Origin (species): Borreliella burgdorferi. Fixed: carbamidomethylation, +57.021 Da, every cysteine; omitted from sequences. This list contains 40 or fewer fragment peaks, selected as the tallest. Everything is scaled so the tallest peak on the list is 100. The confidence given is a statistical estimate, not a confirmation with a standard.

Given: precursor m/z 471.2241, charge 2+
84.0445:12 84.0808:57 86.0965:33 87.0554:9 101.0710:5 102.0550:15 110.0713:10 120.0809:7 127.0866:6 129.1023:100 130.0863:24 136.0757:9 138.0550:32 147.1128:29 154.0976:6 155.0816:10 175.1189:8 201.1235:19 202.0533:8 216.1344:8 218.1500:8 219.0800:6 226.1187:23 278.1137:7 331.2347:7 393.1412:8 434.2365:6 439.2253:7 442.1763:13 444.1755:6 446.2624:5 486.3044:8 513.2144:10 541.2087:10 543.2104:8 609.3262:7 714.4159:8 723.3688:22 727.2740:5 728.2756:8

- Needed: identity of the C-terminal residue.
  K (lysine).

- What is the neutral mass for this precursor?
  M = (m/z − 1.00728) × 2 = 940.434 Da.

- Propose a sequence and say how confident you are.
  - AM[+15.9949]NYDLAK: confident

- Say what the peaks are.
  y1-18 129.1023
immonium K-17 84.0808
immonium L/I 86.0965
y1 147.1128
y1-17 130.0863
y6 723.3688
y2-17 201.1235
b2-64 155.0816
immonium Y 136.0757
immonium N 87.0554
int. NYD 393.1412
y2 218.1500
p-64^2+ 439.2253
y3 331.2347
y5 609.3262
b2 219.0800
y4 446.2624

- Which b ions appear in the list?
  b2.